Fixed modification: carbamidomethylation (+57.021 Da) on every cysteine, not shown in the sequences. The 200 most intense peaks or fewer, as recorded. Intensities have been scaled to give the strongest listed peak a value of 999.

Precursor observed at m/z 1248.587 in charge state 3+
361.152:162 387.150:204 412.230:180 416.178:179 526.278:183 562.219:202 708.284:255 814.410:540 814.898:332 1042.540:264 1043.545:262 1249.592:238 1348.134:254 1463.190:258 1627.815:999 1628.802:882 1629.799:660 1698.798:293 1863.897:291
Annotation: y3 412.230, y4 526.278, y8 1042.540, y13 1627.815, y13++ 814.410, b6 708.284, b5-NH3 562.219, int(QEE) 387.150, y8 isotope 1043.545
Best candidate: AYSQEEITQGLEM(ox)GDTLYAPYSTHFQLQNHQK (0.60); else none of these (0.40)
Observed mass: 3742.739 Da

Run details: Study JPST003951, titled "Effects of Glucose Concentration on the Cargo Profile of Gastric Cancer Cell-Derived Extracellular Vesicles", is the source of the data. Organism of origin: Mus musculus. Sample details: strain: GAN-KP gastric cancer cells; material: extracellular vesicles from conditioned medium. Digest: trypsin. Mass spectrometer used: Q Exactive.